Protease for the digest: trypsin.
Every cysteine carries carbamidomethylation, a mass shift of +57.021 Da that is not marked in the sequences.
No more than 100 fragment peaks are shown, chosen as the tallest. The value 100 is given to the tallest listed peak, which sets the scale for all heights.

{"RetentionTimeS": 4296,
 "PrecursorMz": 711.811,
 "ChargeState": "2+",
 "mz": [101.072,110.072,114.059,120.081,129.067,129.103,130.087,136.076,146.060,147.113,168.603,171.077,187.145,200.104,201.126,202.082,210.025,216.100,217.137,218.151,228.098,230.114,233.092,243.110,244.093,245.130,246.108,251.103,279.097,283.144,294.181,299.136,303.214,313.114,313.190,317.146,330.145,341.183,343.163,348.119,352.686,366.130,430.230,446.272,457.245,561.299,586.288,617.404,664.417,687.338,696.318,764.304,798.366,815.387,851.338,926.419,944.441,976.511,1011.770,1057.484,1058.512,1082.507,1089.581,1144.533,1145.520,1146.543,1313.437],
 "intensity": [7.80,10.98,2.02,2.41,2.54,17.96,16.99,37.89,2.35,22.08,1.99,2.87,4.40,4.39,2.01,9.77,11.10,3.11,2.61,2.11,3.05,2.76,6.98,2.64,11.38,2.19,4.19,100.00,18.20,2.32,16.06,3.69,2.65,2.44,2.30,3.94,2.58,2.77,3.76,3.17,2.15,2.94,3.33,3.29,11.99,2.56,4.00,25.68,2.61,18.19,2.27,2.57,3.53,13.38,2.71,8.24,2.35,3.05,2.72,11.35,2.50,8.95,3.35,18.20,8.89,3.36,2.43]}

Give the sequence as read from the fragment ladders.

Precursor neutral mass is 1421.607 Da (m/z 711.811, charge state 2+).

With water plus a proton (19.018) as the starting point, the y ladder from the C-terminus reads:
y1 147.113: +128.095 = K
y2 294.181: +147.068 = F
y3 457.245: +163.064 = Y
y4 586.288: +129.043 = E
y5 687.338: +101.050 = T
y6 815.387: +128.049 = Q
y8 1057.484: +242.097 = a gap consistent with N + Q
y9 1144.533: +87.049 = S
Delta mass, final y ion to intact peptide (MH+): 278.08 = a gap consistent with D + Y, or M + M(+15.99)

Take a proton (1.007) as the start and read the b series from the N-terminus:
b2 279.097: +278.090 = a gap consistent with D + Y, or F + M, or M + M(+15.99)
b3 366.130: +87.033 = S

From these steps alone: [278.090 Da]S[242.097 Da]QTEYFK.

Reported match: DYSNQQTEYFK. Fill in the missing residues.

278.090 Da is DY, whose residues add up to 278.090.
242.097 Da is NQ, whose residues add up to 242.102.
The whole peptide comes to 1421.610 Da, against 1421.607 measured.

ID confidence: 0.99
Peak identities: [(101.072, "Q immonium"), (120.081, "F immonium"), (129.103, "y1-H2O"), (130.087, "y1-NH3"), (136.076, "Y immonium"), (147.113, "y1"), (202.082, "int(SN)"), (230.114, "int(QT)"), (243.110, "int(NQ)"), (251.103, "a2"), (279.097, "b2"), (294.181, "y2"), (348.119, "b3-H2O"), (366.130, "b3"), (457.245, "y3"), (586.288, "y4"), (687.338, "y5"), (798.366, "y6-NH3"), (815.387, "y6"), (926.419, "y7-NH3"), (1057.484, "y8"), (1144.533, "y9")]